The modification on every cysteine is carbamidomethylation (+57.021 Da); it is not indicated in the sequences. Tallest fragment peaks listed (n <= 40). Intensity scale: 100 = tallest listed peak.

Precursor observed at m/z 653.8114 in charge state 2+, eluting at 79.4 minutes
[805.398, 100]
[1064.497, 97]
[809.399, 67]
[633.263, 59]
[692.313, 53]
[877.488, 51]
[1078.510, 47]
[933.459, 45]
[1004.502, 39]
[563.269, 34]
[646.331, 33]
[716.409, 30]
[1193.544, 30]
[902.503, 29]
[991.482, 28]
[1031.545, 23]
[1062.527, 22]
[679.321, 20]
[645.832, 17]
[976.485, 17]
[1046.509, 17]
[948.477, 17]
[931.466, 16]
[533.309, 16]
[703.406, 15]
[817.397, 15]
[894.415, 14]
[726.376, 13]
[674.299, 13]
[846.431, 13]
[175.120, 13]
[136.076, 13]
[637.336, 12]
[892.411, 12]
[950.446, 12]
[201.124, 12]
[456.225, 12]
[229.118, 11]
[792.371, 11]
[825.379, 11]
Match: LDSWLETEEGK (confidence 0.99)
Mods: none
Precursor mass error: -0.5 ppm
Share of listed intensity explained: 30%
Protein match: Glycerate kinase (BN1205_103860, V4ZCI9)
Position in protein: 38-48
Taxon: Toxoplasma gondii
Peak annotations:
m/z 805.398: y7
m/z 692.313: y6
m/z 1078.510: y9
m/z 563.269: y5
m/z 1193.544: y10
m/z 991.482: y8
m/z 674.299: y6-H2O
m/z 201.124: a2
m/z 229.118: b2

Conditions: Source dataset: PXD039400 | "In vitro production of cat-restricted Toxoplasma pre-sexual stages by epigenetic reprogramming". The study's record names Homo sapiens and Toxoplasma gondii RH. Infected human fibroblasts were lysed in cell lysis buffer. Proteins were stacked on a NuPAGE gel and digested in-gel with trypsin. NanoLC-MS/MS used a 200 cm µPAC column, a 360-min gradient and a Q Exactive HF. Sample details: strain: RH AP2XII-1 mAID / AP2XI-2 mAID; material: infected human foreskin fibroblast cells; genotype: AP2XII-1 and AP2XI-2 conditional double knockdown (auxin-inducible degron); treatment: indole-3-acetic acid (AP2 depletion); time: 48 h; medium: DMEM with 10% fetal bovine serum. Digestion protease: trypsin. Instrument = Q Exactive HF.